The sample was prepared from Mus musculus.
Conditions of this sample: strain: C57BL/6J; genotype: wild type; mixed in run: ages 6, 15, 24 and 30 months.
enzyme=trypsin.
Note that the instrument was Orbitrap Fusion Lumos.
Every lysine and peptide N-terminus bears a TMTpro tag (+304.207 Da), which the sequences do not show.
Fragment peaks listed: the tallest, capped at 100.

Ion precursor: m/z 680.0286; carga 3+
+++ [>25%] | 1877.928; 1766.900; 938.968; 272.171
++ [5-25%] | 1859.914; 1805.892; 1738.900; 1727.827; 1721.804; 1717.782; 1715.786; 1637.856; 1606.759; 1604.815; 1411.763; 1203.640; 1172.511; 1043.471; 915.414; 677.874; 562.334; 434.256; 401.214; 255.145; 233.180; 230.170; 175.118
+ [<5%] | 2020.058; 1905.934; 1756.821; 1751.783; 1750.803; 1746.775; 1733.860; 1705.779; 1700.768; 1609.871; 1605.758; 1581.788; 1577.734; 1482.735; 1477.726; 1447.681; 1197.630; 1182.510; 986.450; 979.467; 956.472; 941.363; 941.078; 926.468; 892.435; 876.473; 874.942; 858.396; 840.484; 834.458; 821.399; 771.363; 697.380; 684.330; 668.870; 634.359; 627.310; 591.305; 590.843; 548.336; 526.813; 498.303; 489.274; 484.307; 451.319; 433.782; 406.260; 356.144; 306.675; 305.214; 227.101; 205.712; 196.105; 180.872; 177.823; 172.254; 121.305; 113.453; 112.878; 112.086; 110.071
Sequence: EKEGAGSSGPEEPR
Confidence: 99%
Alternatives: none close
Modifications: only the fixed ones; Formula: C73[13C]14H142N20[15N]4O31; Explained intensity: 48%; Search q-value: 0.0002; Protein's organism: Mus musculus; Observed mass: 2037.064 Da; Residues the ladder does not order: P10-E11
Fragment assignments: {"y1": 175.118, "y2": 272.171, "y3": 401.214, "y5": 627.310, "y6": 684.330, "y7": 771.363, "y8": 858.396, "y9": 915.414, "y10": 986.450, "y11": 1043.471, "y12": 1172.511, "y13": 1604.815, "b1": 434.256, "b2²⁺": 433.782, "b3²⁺": 498.303, "b4²⁺": 526.813, "b5²⁺": 562.334, "b6²⁺": 590.843, "b7²⁺": 634.359, "b8²⁺": 677.874, "b9": 1411.763, "b11": 1637.856, "b12": 1766.900, "y2-NH3": 255.145, "b8-H2O²⁺": 668.870, "b9-H2O²⁺": 697.380, "b12-H2O²⁺": 874.942, "a1": 406.260, "a11": 1609.871, "a12": 1738.900, "int. PE": 227.101, "int. PEE": 356.144, "imm R-NH3": 112.086, "whole tag": 305.214}